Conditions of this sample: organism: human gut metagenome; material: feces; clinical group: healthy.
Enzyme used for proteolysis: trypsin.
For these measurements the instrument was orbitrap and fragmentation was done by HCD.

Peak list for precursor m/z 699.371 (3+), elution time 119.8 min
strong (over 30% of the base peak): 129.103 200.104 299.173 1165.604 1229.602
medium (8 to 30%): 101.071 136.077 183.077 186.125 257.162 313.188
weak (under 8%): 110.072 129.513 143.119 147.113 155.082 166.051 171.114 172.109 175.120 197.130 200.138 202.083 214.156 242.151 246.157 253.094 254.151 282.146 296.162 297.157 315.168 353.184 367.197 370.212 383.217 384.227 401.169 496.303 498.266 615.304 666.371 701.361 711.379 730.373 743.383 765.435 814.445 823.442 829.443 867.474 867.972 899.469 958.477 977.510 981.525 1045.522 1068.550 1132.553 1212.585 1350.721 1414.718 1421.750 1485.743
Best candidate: AQVAQIAGKPSSEVSM(+15.99)IHAR (99%)
Modifications: oxidation on M16; Formula: C88H150N28O29S; Order not shown by the fragments: A1-Q2, G8-K9, S15-M16
Assignments: 175.120: y1; 246.157: y2; 383.217: y3; 496.303: y4; 730.373: y6; 829.443: y7; 958.477: y8; 1045.522: y9; 1132.553: y10; 1229.602: y11; 615.304: y11(2+); 1414.718: y13; 1485.743: y14; 743.383: y14(2+); 899.469: y17(2+); 200.104: b2; 299.173: b3; 370.212: b4; 498.266: b5; 666.371: y6-CH4SO; 1068.550: y10-CH4SO; 1165.604: y11-CH4SO; 1212.585: y11-NH3; 1350.721: y13-CH4SO; 1421.750: y14-CH4SO; 711.379: y14-CH4SO(2+); 867.474: y17-CH4SO(2+); 183.077: b2-NH3; 282.146: b3-NH3; 353.184: b4-NH3; 172.109: a2; 143.119: internal VA-CO; 171.114: internal VA; 186.125: internal GK; 214.156: internal QI-CO; 242.151: internal QI; 257.162: internal AGK; 313.188: internal AQI; 384.227: internal AQIA; 401.169: internal PSSE; 101.071: imm(Q); 110.072: imm(H); 867.972: y17-CH4SO(2+)+i